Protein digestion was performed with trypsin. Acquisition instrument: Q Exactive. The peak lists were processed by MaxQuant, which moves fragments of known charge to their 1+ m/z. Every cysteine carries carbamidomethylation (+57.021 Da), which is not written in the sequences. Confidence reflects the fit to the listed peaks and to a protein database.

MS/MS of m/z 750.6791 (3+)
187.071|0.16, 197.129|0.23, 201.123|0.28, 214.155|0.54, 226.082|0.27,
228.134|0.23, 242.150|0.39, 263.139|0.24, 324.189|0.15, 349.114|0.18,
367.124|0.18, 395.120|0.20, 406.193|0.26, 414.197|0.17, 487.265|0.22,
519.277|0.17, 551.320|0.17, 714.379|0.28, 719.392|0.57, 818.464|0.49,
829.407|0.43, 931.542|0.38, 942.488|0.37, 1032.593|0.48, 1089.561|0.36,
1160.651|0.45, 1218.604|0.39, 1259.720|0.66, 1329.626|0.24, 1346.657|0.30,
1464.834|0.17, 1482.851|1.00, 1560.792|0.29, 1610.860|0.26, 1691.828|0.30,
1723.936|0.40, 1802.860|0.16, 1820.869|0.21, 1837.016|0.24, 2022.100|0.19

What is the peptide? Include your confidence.
ENGEEMTLQEFIDYFKEK
How sure: confident, 99%
Runners-up: n/a

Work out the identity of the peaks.
829.407,y6
1218.604,y9
942.488,y7
1089.561,y8
1691.828,y13
1346.657,y10
1560.792,y12
714.379,y5
226.082,b2-H2O
1329.626,y10-NH3
1820.869,y14
551.320,y4
1802.860,y14-H2O

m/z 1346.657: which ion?
The peak at m/z 1346.657 is assigned to y10, which represents the last 10 residues (QEFIDYFKEK), charge 1+.